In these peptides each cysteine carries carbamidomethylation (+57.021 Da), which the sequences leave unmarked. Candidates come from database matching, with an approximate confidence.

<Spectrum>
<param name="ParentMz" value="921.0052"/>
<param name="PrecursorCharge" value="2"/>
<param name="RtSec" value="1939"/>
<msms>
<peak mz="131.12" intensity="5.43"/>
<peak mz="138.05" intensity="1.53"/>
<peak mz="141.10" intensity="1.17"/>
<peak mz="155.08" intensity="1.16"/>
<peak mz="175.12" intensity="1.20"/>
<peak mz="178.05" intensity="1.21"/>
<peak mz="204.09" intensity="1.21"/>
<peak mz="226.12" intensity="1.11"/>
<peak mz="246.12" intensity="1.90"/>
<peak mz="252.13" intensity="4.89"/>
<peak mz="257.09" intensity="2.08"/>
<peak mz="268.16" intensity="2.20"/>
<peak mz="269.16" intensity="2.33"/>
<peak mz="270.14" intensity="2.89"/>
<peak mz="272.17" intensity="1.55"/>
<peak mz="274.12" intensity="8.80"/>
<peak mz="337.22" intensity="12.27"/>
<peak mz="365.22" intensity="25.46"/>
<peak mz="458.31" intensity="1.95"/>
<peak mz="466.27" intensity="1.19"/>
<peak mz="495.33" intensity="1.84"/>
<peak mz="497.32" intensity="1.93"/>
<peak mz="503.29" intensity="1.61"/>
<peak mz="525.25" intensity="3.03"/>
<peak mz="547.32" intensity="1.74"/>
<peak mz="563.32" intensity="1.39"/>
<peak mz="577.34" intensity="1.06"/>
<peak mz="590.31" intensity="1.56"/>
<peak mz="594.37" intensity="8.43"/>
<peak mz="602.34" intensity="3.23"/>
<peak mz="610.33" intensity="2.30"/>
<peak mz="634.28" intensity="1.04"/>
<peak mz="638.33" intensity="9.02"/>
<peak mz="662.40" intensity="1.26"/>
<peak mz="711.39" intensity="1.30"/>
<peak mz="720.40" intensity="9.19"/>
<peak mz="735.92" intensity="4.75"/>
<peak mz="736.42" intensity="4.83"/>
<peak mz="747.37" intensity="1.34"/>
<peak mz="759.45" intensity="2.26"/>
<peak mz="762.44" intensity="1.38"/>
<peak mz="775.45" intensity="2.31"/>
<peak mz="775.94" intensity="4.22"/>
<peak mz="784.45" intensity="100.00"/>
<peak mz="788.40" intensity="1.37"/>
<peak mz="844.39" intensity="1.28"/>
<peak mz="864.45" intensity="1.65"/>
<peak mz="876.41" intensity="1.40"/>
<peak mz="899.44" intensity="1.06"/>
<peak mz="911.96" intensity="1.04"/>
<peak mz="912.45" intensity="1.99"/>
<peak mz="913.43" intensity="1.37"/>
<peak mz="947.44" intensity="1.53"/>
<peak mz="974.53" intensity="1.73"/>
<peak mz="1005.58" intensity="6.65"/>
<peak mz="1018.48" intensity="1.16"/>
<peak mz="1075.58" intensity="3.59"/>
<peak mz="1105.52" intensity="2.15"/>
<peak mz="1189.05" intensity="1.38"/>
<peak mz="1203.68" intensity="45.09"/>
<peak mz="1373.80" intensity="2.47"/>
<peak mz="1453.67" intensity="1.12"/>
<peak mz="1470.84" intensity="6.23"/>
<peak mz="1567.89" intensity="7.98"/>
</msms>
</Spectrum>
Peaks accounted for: y4 at 497.32, y5 +P at 594.37, y10 at 1005.58, y10^2 at 503.29, y12 +PT at 1203.68, y12^2 at 602.34, y15 +PGI at 1470.84, y15^2 at 735.92, y16 +P at 1567.89, y16^2 at 784.45, b2 +LC at 274.12, b5 +PPG at 525.25, b6 +I at 638.33, y5-NH3 at 577.34, y16-H2O^2 at 775.45, y16-NH3^2 at 775.94, a2 at 246.12, PG internal at 155.08, PPG internal at 252.13, PGI internal at 268.16, PPGI internal at 365.22, PPGIPT internal at 563.32, y15^2 iso1 at 736.42
Match: LCPPGIPTPGSGLPPPRK
Confidence in the match: 99%
Modified residues: only the fixed ones; Theoretical neutral mass: 1840.0029 Da; Precursor mass error: -3.8 ppm; Share of listed intensity explained: 74%; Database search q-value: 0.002; Source protein: Multifunctional protein CAD (CAD, P27708); Location: 378-395

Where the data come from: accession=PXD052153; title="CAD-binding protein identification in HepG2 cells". Source organism: Homo sapiens. Sample conditions: strain: HepG2; material: cell lysate; genotype: stable expression of FLAG-tagged CAD; treatment: pull-down with bait FLAG-CAD; extract: anti-FLAG M2 affinity purification, on-bead tryptic digest. Proteolysis was carried out with trypsin. MS/MS on Q Exactive, fragmentation by HCD.